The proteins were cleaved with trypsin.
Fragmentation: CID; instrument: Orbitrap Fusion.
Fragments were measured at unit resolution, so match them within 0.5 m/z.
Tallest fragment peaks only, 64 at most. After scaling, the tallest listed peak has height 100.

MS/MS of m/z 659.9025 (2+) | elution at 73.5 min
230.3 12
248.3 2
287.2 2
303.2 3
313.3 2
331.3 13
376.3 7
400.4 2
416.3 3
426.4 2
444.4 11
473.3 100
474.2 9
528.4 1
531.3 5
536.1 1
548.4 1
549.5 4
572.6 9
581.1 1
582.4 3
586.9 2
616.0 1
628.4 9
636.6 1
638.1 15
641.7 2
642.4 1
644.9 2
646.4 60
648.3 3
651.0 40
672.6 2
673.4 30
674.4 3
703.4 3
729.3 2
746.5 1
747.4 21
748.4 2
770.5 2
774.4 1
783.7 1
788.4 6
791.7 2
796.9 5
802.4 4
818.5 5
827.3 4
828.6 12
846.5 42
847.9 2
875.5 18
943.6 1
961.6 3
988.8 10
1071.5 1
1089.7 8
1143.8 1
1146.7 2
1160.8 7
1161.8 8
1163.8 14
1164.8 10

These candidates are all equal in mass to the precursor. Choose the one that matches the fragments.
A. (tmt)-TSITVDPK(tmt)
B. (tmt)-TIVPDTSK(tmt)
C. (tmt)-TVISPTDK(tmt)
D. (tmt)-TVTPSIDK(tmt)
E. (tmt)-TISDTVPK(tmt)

E
How many b and y ions does each candidate match? 8 for A, 6 for B, 5 for C, 8 for D and 14 for E.

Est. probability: 99%
Annotated peaks: 303.2 a1 | 331.3 b1 | 376.3 y1 | 416.3 a2 | 426.4 b2-H2O | 444.4 b2 | 473.3 y2 | 474.2 y2+i | 531.3 b3 | 572.6 y3 | 628.4 b4-H2O | 646.4 b4 | 651.0 p-H2O^2 | 673.4 y4 | 674.4 y4+i | 729.3 b5-H2O | 747.4 b5 | 748.4 b5+i | 788.4 y5 | 818.5 a6 | 828.6 b6-H2O | 846.5 b6 | 875.5 y6 | 943.6 b7 | 988.8 y7